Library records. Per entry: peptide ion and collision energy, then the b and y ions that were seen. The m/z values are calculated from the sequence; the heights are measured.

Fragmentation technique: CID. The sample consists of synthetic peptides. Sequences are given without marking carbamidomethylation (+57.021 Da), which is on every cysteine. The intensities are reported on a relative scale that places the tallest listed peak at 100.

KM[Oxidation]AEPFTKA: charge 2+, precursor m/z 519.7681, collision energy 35
218.150 <18> = y2
276.138 <5> = b2
282.163 <1> = y5^2
287.139 <1> = b5^2
319.198 <14> = y3
347.175 <3> = b3
382.203 <1> = y7^2
411.197 <4> = b7^2
455.721 <3> = y8^2
466.266 <44> = y4
475.244 <12> = b8^2
476.217 <57> = b4
563.319 <63> = y5
573.270 <3> = b5
692.361 <5> = y6
720.339 <47> = b6
763.398 <29> = y7
821.386 <100> = b7
910.434 <66> = y8
949.481 <1> = b8

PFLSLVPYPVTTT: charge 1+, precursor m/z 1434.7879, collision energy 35
421.229 <1> = y4
445.245 <1> = b4
518.282 <15> = y5
558.329 <8> = b5
657.397 <20> = b6
681.345 <2> = y6
754.450 <3> = b7
778.398 <100> = y7
877.467 <12> = y8
917.513 <23> = b8
990.551 <2> = y9
1014.566 <2> = b9
1077.583 <2> = y10
1113.634 <21> = b10
1190.667 <2> = y11
1214.682 <8> = b11
1315.730 <18> = b12
1337.735 <1> = y12

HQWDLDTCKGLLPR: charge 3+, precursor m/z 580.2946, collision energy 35
175.119 <1> = y1
266.125 <13> = b2
272.172 <8> = y2
278.184 <1> = y5^2
284.119 <1> = b4^2
340.661 <1> = b5^2
342.232 <5> = y6^2
385.256 <9> = y3
398.175 <1> = b6^2
422.247 <6> = y7^2
448.698 <2> = b7^2
452.204 <3> = b3
472.771 <58> = y8^2
498.340 <9> = y4
528.714 <16> = b8^2
530.284 <9> = y9^2
555.361 <59> = y5
567.231 <17> = b4
586.826 <15> = y10^2
592.761 <1> = b9^2
621.272 <1> = b10^2
644.340 <9> = y11^2
677.814 <2> = b11^2
680.315 <5> = b5
683.456 <15> = y6
734.356 <3> = b12^2
737.380 <100> = y12^2
782.882 <2> = b13^2
795.342 <34> = b6
801.409 <44> = y13^2
843.487 <4> = y7
896.390 <5> = b7
944.535 <3> = y8
1056.420 <9> = b8
1059.562 <1> = y9
1172.646 <1> = y10
1184.515 <1> = b9
1241.537 <1> = b10
1287.673 <1> = y11